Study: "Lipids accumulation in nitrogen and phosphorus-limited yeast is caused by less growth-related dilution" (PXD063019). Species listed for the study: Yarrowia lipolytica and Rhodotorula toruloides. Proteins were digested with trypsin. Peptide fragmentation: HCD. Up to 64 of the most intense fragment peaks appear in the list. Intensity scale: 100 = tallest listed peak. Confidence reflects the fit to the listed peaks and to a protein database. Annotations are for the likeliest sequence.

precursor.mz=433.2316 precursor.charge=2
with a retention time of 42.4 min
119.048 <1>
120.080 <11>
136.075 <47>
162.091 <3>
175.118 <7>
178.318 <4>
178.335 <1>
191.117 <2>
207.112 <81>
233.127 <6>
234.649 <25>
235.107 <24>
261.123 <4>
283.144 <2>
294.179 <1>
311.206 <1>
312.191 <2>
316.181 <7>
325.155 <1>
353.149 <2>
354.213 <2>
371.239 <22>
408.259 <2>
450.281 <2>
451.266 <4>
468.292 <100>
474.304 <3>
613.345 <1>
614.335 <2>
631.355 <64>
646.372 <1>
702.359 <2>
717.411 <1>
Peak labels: y4 at 468.292 | a2 at 207.112 | y5 at 631.355 | immonium Y at 136.075 | y4^2 at 234.649 | b2 at 235.107 | y3 at 371.239 | immonium F at 120.080 | y1 at 175.118 | y5^2 at 316.181 | YP-CO internal at 233.127 | YP internal at 261.123 | y4-NH3 at 451.266 | y4-H2O at 450.281 | y3-NH3 at 354.213 | PPV internal at 294.179
Possible peptides:
#1 SFYPPVR (prob. 95%)
Precursor mass error: -0.9 ppm | Matched intensity: 93% | Bond coverage: 4 of 6 | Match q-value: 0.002 | Termini: one end was not made by the enzyme | Residues whose order the peaks leave open: S1-F2, P5-V6